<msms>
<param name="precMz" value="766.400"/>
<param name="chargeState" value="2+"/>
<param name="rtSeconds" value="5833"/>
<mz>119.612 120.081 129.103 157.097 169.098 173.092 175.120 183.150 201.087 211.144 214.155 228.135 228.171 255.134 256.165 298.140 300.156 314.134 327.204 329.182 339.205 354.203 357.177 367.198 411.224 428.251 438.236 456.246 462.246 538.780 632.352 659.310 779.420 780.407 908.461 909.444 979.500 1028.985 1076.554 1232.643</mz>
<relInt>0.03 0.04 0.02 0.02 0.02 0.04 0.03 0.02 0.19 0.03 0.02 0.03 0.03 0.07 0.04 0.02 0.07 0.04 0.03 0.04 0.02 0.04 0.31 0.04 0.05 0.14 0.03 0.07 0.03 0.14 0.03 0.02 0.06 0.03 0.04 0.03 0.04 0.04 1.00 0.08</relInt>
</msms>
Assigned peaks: 120.08 = imm(F) | 129.10 = internal VG-CO | 157.10 = internal VG | 169.10 = internal PA | 173.09 = a2 | 175.12 = y1 | 201.09 = b2 | 256.17 = internal VGV | 298.14 = internal PAE | 300.16 = b3 | 329.18 = a4 | 357.18 = b4 | 428.25 = a5 | 438.24 = b5-H2O | 456.25 = b5 | 462.25 = y3 | 538.78 = y9 2+ | 632.35 = y5 | 779.42 = y6 | 908.46 = y7 | 979.50 = y8 | 1076.55 = y9 | 1232.64 = y11
Top candidate: AEVGVPAEFGIWTR
Confidence: very strong
Modifications: none
Chemical formula: C71H106N18O20
Explained intensity: 81%
Order not fixed by the main ion series: A1-E2, G10-I11, W12-T13

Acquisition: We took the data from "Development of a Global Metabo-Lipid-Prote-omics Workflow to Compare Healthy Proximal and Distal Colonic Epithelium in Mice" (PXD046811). The sample analysed here came from Mus musculus. Experimental condition: genotype: wild type; health: healthy. Protease used: trypsin. Spectra from Q Exactive HF-X, fragmentation method HCD.